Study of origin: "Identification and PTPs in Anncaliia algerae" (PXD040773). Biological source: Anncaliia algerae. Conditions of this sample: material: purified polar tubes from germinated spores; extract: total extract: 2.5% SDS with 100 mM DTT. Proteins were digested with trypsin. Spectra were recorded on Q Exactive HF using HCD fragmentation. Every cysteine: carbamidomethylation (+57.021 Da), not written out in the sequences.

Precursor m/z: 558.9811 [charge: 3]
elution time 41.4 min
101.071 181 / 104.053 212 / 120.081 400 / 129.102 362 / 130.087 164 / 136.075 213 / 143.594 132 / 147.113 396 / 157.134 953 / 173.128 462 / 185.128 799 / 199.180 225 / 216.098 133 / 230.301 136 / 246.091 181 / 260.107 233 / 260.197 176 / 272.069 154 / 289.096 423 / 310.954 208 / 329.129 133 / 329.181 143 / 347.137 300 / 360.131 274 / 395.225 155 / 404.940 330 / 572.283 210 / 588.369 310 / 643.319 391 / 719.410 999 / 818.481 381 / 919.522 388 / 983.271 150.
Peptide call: ALVCQALTVMNTIIK
Confidence in the match: almost certain, 99%
Lower-ranked matches: none close
Modifications: only the fixed ones
Theoretical neutral mass: 1673.9208 Da
Precursor error: +0.4 ppm
Matched intensity: 75%
From protein: Polar tube protein 2 (H312_03393, A0A059EWU7)
Assignments: y(6) 719.410, a(2) 157.134, b(2) 185.128, CQ internal 289.096, y(1) 147.113, b(6) 643.319, y(8) 919.522, y(7) 818.481, y(1)-H2O 129.102, y(5) 588.369, MNT internal 347.137, CQA internal 360.131, VC internal 260.107, imm M 104.053, b(5) 572.283, MN internal 246.091, imm Q 101.071, y(2) 260.197, y(1)-NH3 130.087, NTI internal 329.181, NT internal 216.098, MNT-H2O internal 329.129